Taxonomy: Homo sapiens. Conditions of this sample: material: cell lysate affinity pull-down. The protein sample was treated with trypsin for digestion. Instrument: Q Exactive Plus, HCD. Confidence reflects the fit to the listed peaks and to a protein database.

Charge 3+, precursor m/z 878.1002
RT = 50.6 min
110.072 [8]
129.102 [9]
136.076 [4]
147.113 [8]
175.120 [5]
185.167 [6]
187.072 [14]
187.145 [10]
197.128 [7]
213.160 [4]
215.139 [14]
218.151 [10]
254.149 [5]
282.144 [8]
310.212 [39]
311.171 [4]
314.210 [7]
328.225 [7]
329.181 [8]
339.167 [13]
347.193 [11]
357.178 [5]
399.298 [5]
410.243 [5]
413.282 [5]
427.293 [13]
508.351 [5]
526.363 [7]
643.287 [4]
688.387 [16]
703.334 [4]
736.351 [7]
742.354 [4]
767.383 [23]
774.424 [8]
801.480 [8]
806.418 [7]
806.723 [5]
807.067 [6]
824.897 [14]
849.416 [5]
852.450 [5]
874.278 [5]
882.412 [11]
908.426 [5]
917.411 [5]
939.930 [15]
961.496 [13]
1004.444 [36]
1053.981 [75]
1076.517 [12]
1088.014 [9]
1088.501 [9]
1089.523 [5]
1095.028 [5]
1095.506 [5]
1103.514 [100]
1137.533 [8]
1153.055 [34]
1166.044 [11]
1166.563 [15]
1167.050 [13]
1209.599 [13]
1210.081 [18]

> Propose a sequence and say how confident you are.
LTLVVVEDDDQGREQEHTFVFR, fairly confident, 90%

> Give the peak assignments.
imm(H) at 110.072, y1 at 175.120, int(LV-CO) at 185.167, a2 at 187.145, b2-H2O at 197.128, int(LV) at 213.160, b2 at 215.139, b3-H2O at 310.212, int(TLV) at 314.210, b3 at 328.225, a4 at 399.298, b4 at 427.293, b5-H2O at 508.351, b5 at 526.363, y12++ at 767.383, y13++ at 824.897, b15++ at 849.416, y14++ at 882.412, y15++ at 939.930, y16++ at 1004.444, y17++ at 1053.981, y18++ at 1103.514, y19++ at 1153.055, y20++ at 1209.599

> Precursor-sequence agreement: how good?
Computed m/z 878.1049, giving -5.4 ppm error.

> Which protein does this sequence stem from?
Band 4.1-like protein 4B (EPB41L4B, Q9H329), residues 323 to 344.

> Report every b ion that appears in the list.
b2, b3, b4, b5 and b15.